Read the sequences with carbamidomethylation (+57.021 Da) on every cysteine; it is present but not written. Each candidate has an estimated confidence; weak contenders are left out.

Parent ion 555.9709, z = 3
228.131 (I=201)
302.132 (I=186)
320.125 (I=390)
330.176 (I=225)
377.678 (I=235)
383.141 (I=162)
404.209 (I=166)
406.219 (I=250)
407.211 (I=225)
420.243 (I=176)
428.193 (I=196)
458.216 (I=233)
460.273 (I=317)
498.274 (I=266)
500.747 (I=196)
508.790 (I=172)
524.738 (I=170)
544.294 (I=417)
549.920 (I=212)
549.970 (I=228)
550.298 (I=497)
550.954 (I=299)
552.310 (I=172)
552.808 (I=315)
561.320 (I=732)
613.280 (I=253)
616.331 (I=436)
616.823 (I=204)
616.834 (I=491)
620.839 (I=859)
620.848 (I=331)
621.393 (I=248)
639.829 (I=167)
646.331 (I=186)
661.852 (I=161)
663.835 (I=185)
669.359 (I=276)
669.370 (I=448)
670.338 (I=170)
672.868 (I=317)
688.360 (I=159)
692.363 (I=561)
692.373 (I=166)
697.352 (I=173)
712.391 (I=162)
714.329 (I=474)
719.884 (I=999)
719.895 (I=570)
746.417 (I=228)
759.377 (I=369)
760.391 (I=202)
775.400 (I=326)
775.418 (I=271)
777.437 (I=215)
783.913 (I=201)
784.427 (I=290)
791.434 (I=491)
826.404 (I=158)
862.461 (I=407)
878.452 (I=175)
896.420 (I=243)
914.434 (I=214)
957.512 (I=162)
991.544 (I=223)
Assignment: VQTPHLGAAVMTEAIK (prob. 99%)
PTMs: none | Molecular formula: C73H124N20O22S | Theoretical neutral mass: 1664.8920 Da | Protein match: 3-ketoacyl-CoA thiolase (NEF87_001581, A0ABY6HP46) | Residues: 93-108 | Protein's organism: Candidatus Lokiarchaeum | Neutral mass: 1664.891 Da
Labelled peaks:
| m/z | ion |
|---|---|
| 228.131 | b2 |
| 302.132 | internal TEA |
| 330.176 | b6-NH3++ |
| 460.273 | y4 |
| 544.294 | y5-NH3 |
| 549.970 | precursor-H2O+++ |
| 550.298 | precursor-NH3+++ |
| 552.310 | y11++ |
| 561.320 | y5 |
| 620.839 | y12++ |
| 669.370 | y13++ |
| 692.363 | y6 |
| 719.895 | y14++ |
| 760.391 | b15++ |
| 775.400 | y15-NH3++ |
| 783.913 | y15++ |
| 791.434 | y7 |
| 862.461 | y8 |
| 957.512 | b10-NH3 |

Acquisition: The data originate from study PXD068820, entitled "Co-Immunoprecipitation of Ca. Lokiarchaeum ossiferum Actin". Organism: Candidatus Lokiarchaeum ossiferum. Conditions of this sample: material: formaldehyde-crosslinked cell lysate; treatment: IgG beads (control); extract: immunoprecipitation, on-bead digest. The protein sample was treated with trypsin for digestion. Run on timsTOF HT.